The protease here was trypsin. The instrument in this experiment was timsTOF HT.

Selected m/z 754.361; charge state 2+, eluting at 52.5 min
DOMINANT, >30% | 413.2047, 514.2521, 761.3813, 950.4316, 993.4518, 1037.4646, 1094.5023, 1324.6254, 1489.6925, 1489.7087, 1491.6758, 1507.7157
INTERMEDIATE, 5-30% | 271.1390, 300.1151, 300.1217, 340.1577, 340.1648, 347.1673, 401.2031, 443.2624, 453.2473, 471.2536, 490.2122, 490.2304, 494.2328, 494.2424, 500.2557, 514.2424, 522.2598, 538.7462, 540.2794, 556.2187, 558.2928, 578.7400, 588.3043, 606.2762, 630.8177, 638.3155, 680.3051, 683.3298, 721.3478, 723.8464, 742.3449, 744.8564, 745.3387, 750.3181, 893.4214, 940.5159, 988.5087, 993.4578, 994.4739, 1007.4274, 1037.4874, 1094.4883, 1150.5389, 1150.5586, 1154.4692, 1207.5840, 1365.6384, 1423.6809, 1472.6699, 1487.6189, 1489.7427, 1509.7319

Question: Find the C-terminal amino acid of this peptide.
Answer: R, that is, arginine.

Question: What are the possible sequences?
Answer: AAQSISGGNDLFN[Deamidated]GR, probability 95%

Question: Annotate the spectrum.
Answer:
- 347.1673: y3
- 494.2328: y4
- 893.4214: y8
- 950.4316: y9
- 1037.4646: y10
- 1150.5389: y11
- 1365.6384: y13
- 683.3298: y13^2
- 271.1390: b3
- 471.2536: b5
- 558.2928: b6
- 340.1648: b4-H2O
- 453.2473: b5-H2O
- 540.2794: b6-H2O
- 443.2624: a5
- 1507.7157: precursor

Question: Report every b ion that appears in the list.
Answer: b3, b5 and b6.